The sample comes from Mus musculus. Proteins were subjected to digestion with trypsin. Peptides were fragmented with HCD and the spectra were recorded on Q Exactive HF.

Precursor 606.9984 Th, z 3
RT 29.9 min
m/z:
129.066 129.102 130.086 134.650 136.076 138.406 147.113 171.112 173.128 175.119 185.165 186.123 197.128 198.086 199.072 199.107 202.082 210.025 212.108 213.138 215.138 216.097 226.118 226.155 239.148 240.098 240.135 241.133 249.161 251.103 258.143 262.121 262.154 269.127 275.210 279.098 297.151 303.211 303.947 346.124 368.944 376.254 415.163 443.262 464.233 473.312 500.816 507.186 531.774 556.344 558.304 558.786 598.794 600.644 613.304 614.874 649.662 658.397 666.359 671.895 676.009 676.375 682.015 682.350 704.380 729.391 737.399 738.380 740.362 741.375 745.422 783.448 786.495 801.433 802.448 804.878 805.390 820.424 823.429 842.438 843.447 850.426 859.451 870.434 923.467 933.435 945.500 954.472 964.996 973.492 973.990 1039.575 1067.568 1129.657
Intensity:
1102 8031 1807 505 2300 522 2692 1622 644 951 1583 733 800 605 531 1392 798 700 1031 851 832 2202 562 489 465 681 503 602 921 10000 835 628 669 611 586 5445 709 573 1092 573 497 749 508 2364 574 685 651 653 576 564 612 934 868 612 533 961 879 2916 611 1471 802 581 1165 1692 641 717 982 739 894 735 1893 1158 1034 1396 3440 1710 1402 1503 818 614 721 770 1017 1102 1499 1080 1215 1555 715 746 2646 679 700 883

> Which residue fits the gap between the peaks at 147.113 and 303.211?
Subtraction gives 156.098, which matches the residue mass of arginine (R) (156.101).

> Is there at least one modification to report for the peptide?
No.

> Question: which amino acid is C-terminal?
Lysine, symbol K.

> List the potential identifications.
TNNFNVETLKGQAVRK [almost certain]

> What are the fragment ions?
147.113 y1, 303.211 y2, 473.312 y4, 658.397 y6, 786.495 y7, 500.816 y9++, 1129.657 y10, 614.874 y11++, 671.895 y12++, 745.422 y13++, 802.448 y14++, 216.097 b2, 129.102 y1-H2O, 130.086 y1-NH3, 556.344 y10-H2O++, 198.086 b2-H2O, 199.072 b2-NH3

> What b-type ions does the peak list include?
b2.

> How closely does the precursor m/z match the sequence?
Compared with the calculated m/z (606.9989), the error amounts to -0.8 ppm.